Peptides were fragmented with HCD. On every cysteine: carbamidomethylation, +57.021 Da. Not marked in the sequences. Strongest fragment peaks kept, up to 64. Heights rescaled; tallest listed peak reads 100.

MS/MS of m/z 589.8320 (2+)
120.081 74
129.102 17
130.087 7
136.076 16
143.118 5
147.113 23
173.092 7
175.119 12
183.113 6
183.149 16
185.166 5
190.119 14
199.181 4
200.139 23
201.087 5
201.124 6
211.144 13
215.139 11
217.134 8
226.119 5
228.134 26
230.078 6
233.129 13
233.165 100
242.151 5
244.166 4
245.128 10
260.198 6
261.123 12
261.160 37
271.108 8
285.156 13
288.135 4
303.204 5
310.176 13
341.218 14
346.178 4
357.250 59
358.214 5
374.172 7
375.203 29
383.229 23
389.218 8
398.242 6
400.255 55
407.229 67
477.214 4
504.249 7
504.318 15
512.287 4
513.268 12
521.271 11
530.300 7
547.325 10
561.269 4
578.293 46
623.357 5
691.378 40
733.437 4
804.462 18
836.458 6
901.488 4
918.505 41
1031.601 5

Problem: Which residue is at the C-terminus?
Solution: Lysine (K).

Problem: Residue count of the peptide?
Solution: 10 amino acid residues.

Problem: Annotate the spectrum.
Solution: 147.113 y1, 310.176 y2, 407.229 y3, 521.271 y4, 578.293 y5, 691.378 y6, 804.462 y7, 918.505 y8, 261.160 b2, 375.203 b3, 129.102 y1-H2O, 130.087 y1-NH3, 389.218 y3-H2O, 504.249 y4-NH3, 561.269 y5-NH3, 233.165 a2, 200.139 int(LN-CO), 228.134 int(LN), 233.129 int(PY-CO), 261.123 int(PY), 285.156 int(LGN), 341.218 int(LNL), 398.242 int(NLLG), 120.081 F immonium, 136.076 Y immonium

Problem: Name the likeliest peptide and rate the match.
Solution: {"FLNLLGNPYK": "99%"}

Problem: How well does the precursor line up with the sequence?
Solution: Using the theoretical m/z of 589.8320, one obtains an error of -0.1 ppm.

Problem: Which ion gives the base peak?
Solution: That's a2 at m/z 233.165, in other words the first 2 residues (FL), charge 1+, minus CO.

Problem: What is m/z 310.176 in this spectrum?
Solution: m/z 310.176 = y2; the last 2 residues (YK), charge 1+.

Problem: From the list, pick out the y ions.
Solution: y1, y2, y3, y4, y5, y6, y7 and y8.